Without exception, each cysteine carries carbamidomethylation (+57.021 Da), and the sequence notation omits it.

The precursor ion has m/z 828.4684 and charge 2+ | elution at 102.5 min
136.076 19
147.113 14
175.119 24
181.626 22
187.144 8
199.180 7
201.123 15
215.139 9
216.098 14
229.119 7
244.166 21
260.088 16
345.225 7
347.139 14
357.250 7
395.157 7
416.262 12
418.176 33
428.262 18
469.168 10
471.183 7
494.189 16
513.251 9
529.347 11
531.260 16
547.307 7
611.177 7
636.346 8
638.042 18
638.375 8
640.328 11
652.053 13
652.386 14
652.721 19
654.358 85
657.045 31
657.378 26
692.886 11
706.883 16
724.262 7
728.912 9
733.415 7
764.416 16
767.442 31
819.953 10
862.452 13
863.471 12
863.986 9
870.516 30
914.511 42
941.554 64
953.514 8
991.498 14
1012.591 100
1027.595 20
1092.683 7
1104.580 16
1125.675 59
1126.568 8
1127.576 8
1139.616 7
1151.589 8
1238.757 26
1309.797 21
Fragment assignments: {"1012.591": "y10+", "941.554": "y9+", "1125.675": "y11+", "418.176": "b4+", "870.516": "y8+", "1238.757": "y12+", "175.119": "y1+", "1309.797": "y13+", "531.260": "b5+", "216.098": "b2+", "347.139": "b3+", "416.262": "y4+", "529.347": "y5+", "819.953": "p-NH3++", "513.251": "b5-H2O+", "345.225": "y3+"}
Proposed peptides: {"NTMALLAANNLLAGLR": "secure"}
Modifications: none
Chemical formula: C71H126N22O21S
Intensity explained: 39%
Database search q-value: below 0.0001
Measured neutral mass: 1654.922 Da
Likely interfering peptide: LLQQAMHTDIQVLEESVSALEK, 3+, precursor 828.10. Ions: y1+ 147.113, y5+ 547.307, y8+ 862.452, y9+ 991.498, y10+ 1104.580, b10+ 1151.589

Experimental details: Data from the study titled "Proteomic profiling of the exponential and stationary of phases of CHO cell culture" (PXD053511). The sample material stems from Cricetulus griseus. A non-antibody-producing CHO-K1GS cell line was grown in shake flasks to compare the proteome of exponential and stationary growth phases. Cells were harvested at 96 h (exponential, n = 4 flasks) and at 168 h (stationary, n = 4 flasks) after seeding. Sample conditions: strain: CHO-K1GS (non-antibody producing); material: cell pellet; medium: CD FortiCHO with 4 mM L-glutamine; treatment: cycloheximide before harvest; dose: 100 µg/ml for 5 min; time: 96 h (exponential phase). Digestion: trypsin. Acquisition details: instrument Orbitrap Eclipse, fragmentation HCD.